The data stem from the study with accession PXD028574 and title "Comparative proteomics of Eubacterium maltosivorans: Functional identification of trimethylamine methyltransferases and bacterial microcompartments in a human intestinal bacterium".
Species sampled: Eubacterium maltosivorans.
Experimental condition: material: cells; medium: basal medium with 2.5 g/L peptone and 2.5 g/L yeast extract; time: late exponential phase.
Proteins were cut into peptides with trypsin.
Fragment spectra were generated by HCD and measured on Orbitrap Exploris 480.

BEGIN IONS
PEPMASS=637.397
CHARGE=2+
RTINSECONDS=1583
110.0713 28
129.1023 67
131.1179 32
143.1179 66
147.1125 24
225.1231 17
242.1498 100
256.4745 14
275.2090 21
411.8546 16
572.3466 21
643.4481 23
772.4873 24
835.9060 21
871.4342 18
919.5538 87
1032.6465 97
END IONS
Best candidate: IQIFEGVVLKK (confidence 99%)
Elemental formula: C61H104N14O15
Calculated monoisotopic mass: 1272.7806 Da
Matched intensity: 71%
Bonds covered: 6 of 10
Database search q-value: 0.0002
Source protein: Large ribosomal subunit protein bL19 (rplS, A0A4P9CCZ9)
Residues: 39-49
Protein's organism: Eubacterium maltosivorans
Measured neutral mass: 1272.779 Da
Stretches of unproven order: I1-Q2, G6-L9
Fragment ions:
- y1-H2O, 129.1023
- y1, 147.1125
- b2-NH3, 225.1231
- b2, 242.1498
- y2, 275.2090
- y10-NH3(2+), 572.3466
- y6, 643.4481
- y7, 772.4873
- y8, 919.5538
- y9, 1032.6465